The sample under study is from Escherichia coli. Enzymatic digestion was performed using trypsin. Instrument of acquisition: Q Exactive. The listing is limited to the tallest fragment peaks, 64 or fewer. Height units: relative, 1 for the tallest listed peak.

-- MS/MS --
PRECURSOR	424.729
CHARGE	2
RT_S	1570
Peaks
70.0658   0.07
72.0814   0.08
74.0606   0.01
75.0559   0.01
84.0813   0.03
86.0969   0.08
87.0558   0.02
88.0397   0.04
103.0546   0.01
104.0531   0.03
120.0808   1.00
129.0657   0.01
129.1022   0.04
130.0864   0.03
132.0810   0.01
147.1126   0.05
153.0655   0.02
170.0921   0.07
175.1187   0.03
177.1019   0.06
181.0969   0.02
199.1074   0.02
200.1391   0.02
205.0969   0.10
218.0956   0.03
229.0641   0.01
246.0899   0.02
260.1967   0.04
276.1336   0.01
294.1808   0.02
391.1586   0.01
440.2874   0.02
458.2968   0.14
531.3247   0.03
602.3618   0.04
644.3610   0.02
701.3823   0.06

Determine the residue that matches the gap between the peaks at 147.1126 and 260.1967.
Gap 113.0841: leucine or isoleucine (L/I), residue mass 113.0841.

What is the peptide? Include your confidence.
FGADPTLK (confidence 0.99)

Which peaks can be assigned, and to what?
147.1126 (y1); 260.1967 (y2); 458.2968 (y4); 644.3610 (y6); 701.3823 (y7); 205.0969 (b2); 276.1336 (b3); 391.1586 (b4); 129.1022 (y1-18); 130.0864 (y1-17); 440.2874 (y4-18); 177.1019 (a2); 129.0657 (internal GA); 181.0969 (internal PT-18); 199.1074 (internal PT); 70.0658 (imm. P); 74.0606 (imm. T); 84.0813 (imm. K-17); 86.0969 (imm. L/I); 88.0397 (imm. D); 120.0808 (imm. F)

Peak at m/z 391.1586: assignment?
The m/z 391.1586 peak is b4, meaning the first 4 residues (FGAD), charge 1+.

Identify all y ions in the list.
y1, y2, y4, y6 and y7.

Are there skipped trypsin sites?
None present.